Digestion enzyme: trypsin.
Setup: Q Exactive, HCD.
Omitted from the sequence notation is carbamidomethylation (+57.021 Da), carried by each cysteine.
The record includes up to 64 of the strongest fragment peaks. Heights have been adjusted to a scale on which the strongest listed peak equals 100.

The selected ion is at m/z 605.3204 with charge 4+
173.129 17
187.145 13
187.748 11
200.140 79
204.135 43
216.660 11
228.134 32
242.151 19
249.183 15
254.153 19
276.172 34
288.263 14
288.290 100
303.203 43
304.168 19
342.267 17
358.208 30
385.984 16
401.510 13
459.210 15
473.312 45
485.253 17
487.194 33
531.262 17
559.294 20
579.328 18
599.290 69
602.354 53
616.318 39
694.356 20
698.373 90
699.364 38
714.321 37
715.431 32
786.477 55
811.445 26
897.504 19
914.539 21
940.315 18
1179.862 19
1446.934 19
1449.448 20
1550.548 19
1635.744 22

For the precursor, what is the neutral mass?
First m/z − 1.00728, then × 4: 2417.252 Da.

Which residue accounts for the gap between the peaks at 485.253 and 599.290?
That is a gap of 114.037, so it matches asparagine (N) (residue mass 114.043).

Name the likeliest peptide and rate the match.
NIWANDFAASLSTLQALEGIVGK
Confidence: almost certain

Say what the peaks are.
m/z 204.135: y2
m/z 303.203: y3
m/z 473.312: y5
m/z 602.354: y6
m/z 715.431: y7
m/z 786.477: y8
m/z 914.539: y9
m/z 228.134: b2
m/z 485.253: b4
m/z 599.290: b5
m/z 714.321: b6
m/z 897.504: y9-NH3
m/z 200.140: a2
m/z 242.151: int(LQ)
m/z 487.194: int(WAND)

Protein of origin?
5-methyltetrahydropteroyltriglutamate--homocysteine methyltransferase 1 (MS1, O50008, Arabidopsis thaliana), residues 297 to 319 (other genes whose proteins hold it: 1).

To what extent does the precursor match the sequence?
The theoretical value, m/z 605.3220, yields a relative error of -2.7 ppm.

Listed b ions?
b2, b4, b5 and b6.